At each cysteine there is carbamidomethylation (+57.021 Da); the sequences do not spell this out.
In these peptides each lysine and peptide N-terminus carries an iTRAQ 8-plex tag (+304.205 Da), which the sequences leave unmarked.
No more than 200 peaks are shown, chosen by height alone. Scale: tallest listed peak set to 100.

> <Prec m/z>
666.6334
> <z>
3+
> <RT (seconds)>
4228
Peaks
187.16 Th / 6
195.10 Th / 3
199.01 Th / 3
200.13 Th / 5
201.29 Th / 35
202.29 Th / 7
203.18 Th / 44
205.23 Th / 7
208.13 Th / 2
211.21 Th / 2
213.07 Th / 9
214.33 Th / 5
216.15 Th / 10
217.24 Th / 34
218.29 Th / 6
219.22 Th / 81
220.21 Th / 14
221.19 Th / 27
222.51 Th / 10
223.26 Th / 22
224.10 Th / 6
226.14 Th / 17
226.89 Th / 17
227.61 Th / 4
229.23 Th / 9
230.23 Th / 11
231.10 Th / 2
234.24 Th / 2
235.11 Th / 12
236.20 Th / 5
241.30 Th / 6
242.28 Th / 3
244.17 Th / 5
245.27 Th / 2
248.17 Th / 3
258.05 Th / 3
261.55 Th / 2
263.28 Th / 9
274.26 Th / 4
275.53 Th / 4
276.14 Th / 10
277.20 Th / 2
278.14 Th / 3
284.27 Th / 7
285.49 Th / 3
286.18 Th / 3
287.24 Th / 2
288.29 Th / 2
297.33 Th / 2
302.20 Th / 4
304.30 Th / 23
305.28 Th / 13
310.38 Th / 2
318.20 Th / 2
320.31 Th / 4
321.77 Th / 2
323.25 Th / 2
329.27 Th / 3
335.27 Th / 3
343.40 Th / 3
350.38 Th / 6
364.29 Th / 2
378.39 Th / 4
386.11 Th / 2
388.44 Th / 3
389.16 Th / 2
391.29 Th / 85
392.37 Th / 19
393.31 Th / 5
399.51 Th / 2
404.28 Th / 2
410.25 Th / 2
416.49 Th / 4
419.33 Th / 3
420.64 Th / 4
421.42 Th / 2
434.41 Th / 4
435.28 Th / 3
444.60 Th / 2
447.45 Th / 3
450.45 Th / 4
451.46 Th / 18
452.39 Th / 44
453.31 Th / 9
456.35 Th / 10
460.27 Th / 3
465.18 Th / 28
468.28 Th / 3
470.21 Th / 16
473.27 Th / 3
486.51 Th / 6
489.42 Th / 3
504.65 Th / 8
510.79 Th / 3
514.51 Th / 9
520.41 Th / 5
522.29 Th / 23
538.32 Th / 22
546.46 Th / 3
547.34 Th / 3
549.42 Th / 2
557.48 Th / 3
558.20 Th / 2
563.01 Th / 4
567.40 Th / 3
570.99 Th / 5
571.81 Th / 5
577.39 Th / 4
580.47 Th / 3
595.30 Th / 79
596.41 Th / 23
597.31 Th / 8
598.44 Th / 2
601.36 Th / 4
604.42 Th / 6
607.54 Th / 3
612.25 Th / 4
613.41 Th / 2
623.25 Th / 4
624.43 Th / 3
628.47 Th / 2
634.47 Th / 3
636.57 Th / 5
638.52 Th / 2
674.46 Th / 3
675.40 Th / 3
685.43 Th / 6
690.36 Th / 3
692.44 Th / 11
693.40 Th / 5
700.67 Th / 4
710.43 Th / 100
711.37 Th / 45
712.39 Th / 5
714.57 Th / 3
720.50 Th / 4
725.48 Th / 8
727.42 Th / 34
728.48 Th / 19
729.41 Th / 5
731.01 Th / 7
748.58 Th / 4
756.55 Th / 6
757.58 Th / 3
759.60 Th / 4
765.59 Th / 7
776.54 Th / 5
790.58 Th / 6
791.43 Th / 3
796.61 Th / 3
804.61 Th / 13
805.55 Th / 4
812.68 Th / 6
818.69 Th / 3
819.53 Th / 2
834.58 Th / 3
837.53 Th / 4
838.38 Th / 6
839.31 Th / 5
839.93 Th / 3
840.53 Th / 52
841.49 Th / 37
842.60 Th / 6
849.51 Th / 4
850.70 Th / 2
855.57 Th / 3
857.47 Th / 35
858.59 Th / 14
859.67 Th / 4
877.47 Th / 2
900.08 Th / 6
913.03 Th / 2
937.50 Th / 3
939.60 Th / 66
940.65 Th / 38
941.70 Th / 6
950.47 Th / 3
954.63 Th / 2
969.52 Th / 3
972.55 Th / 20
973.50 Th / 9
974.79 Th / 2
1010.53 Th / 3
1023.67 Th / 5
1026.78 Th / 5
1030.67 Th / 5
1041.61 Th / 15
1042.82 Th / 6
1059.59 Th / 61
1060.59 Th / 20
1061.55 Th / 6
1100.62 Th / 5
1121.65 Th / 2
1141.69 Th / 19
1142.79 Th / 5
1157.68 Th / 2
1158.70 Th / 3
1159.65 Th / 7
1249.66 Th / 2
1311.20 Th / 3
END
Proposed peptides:
1. M(+15.99)CDLVSDFDGFSER, 0.99
PTMs: oxidation on M1 | Calculated monoisotopic mass: 1996.8813 Da | Backbone bonds with an ion: 11 of 13 | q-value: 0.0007 | Observed mass: 1996.878 Da | Residues whose order the peaks leave open: C2-D3, E13-R14
Peak assignments:
304.30 → y2 +ER
391.29 → y3 +S
538.32 → y4 +F
595.30 → y5 +G
710.43 → y6 +D
857.47 → y7 +F
972.55 → y8 +D
1059.59 → y9 +S
1158.70 → y10 +V
452.39 → b1 +M(+15.99)
226.89 → b1²⁺
727.42 → b3 +CD
840.53 → b4 +L
939.60 → b5 +V
1141.69 → b7 +SD
804.61 → b11²⁺
692.44 → y6-H2O
392.37 → y3 isotope
453.31 → b1 isotope
596.41 → y5 isotope
711.37 → y6 isotope
728.48 → b3 isotope
841.49 → b4 isotope
858.59 → y7 isotope
940.65 → b5 isotope
973.50 → y8 isotope
1060.59 → y9 isotope
1142.79 → b7 isotope

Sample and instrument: The sample was obtained from Rattus rattus. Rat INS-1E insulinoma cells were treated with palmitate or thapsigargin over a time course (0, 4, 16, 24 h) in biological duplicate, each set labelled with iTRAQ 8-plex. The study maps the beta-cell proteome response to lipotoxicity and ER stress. The sample: material: INS-1E insulinoma cells; strain: INS-1E. The protease used was trypsin. Fragmentation was carried out by CID, with LTQ Orbitrap Velos as the instrument. Fragment tolerance: 0.5 m/z.